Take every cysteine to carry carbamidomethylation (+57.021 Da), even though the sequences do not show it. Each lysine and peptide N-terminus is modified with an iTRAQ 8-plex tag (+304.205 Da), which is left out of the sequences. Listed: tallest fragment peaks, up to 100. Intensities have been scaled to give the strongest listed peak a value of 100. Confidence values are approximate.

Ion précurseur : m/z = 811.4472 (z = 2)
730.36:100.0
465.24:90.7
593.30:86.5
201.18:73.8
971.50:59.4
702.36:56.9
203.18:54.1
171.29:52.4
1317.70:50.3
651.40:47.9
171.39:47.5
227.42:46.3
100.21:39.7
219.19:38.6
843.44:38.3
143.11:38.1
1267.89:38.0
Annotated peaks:
651.40: y3 +AEK
465.24: b1 +C
593.30: b2 +Q
730.36: b3 +H
843.44: b4 +L
971.50: b5 +Q
702.36: a3
Proposed sequence: CQHLQAEK (almost certain, 98%)
Elemental formula: C55[13C]14H116N20[15N]2O20S; Calculated mass: 1620.8867 Da; Precursor mass error: -4.2 ppm; Precursor neutral mass: 1620.880 Da; Stretches of unproven order: A6-K8

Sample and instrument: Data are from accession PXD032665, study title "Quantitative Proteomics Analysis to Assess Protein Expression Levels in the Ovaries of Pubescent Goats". Species of origin: Capra hircus. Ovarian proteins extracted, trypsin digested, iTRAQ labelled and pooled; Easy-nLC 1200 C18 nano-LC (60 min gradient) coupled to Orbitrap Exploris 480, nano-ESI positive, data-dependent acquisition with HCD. Recorded for this sample: strain: Anhui white goat; material: ovary; itraq mix: prepubertal and pubertal ovaries. The proteins underwent trypsin digestion.